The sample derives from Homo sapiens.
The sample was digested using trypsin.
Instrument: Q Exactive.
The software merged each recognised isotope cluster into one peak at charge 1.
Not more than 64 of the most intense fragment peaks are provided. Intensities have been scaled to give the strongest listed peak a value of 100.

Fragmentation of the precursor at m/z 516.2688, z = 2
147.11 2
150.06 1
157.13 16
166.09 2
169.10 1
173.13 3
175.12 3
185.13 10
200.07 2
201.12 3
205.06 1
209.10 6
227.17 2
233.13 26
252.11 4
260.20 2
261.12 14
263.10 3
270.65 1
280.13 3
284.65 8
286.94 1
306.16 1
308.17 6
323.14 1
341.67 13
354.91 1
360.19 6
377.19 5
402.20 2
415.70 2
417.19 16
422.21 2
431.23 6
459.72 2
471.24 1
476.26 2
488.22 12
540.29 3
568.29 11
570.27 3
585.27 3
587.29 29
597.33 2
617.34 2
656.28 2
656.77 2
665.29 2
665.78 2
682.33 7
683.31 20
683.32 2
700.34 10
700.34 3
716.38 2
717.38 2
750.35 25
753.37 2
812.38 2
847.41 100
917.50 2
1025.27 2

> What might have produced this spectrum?
IAPYVAHNF [0.99]

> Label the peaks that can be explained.
157.13 = a2 | 166.09 = y1 | 169.10 = internal AP | 185.13 = b2 | 209.10 = internal AH | 233.13 = internal PY-CO | 252.11 = internal HN | 261.12 = internal PY | 263.10 = y2-NH3 | 280.13 = y2 | 308.17 = internal VAH | 323.14 = internal AHN | 360.19 = internal PYV | 415.70 = y7-NH3++ | 417.19 = y3 | 422.21 = internal VAHN | 431.23 = internal APYV | 459.72 = y8++ | 488.22 = y4 | 568.29 = internal PYVAH | 570.27 = y5-NH3 | 587.29 = y5 | 597.33 = b6-H2O | 682.33 = internal PYVAHN | 750.35 = y6 | 847.41 = y7

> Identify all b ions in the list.
b2.

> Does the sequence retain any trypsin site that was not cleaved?
It has none.

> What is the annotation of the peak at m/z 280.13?
m/z 280.13 is due to y2, that is, the last 2 residues (NF), charge 1+.